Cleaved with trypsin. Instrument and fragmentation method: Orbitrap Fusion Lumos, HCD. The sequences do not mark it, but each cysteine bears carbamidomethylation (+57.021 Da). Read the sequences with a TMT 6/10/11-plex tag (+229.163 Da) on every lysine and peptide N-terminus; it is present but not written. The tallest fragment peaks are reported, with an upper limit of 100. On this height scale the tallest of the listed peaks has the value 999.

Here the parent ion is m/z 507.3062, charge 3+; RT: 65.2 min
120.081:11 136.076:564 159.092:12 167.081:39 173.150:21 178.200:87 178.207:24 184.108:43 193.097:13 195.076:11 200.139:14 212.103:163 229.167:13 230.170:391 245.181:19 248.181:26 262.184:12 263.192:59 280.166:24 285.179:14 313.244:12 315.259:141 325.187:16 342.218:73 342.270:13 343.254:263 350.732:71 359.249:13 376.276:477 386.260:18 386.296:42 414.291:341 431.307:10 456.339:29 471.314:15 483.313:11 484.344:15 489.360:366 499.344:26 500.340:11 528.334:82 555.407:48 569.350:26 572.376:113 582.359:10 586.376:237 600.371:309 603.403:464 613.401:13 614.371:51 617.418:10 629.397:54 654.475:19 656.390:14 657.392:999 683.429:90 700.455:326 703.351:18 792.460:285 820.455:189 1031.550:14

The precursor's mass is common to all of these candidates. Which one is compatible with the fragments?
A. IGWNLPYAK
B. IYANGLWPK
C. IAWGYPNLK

Choice C, IAWGYPNLK. For the b and y ions, the match counts are 2 for A, 2 for B and 12 for C.

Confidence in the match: confident
Ions assigned:
- immonium Y, 136.076
- immonium W, 159.092
- PN-CO internal, 184.108
- PN internal, 212.103
- whole tag, 230.170
- y2(2+), 245.181
- a1, 315.259
- PNL internal, 325.187
- y4-NH3(2+), 342.218
- b1, 343.254
- y4(2+), 350.732
- y1-NH3, 359.249
- y1, 376.276
- a2, 386.296
- b2, 414.291
- y2, 489.360
- a3, 572.376
- b3-H2O, 582.359
- y3-NH3, 586.376
- b3, 600.371
- y3, 603.403
- a4, 629.397
- b4, 657.392
- y4-NH3, 683.429
- y4, 700.455
- a5, 792.460
- b5, 820.455
- b7, 1031.550